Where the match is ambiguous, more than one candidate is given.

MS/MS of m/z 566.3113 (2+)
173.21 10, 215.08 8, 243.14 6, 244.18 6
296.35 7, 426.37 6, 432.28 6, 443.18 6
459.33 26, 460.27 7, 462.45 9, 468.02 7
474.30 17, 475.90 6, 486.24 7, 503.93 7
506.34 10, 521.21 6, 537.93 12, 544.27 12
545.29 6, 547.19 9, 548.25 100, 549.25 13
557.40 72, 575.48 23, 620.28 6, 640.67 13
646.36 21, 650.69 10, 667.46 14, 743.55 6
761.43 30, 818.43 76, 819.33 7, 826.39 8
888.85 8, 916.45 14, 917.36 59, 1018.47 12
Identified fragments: y(7) at 818.43, y(8) at 917.36, y(6) at 761.43, y(8)^2 at 459.33, y(4) at 575.48, y(5) at 646.36, y(3) at 474.30, y(9) at 1018.47, b(8)-H2O at 826.39, b(2) at 215.08, b(5) at 486.24, b(3)-H2O at 296.35, y(7)+i at 819.33, y(6)-H2O at 743.55
Peptide candidates:
1) LTVGN(deam)ATWLR - 0.99
Calculated mass: 1130.6084 Da
Mass error: -0.3 ppm
Bond coverage: 7 of 9
Organism: Lactiplantibacillus plantarum
Measured neutral mass: 1130.608 Da

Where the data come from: Species sampled: Lactiplantibacillus plantarum WCFS1. The sample: strain: WCFS1; material: culture supernatant proteins; medium: chemically defined medium; extract: TCA precipitation, SDS-PAGE gel slices; genotype: lgt deletion mutant; fraction: gel slice 1. Proteolysis was carried out with trypsin. Mass spectrometer: LTQ Orbitrap. Fragmentation method: CID. Fragment masses are of low resolution, good to about 0.5 m/z.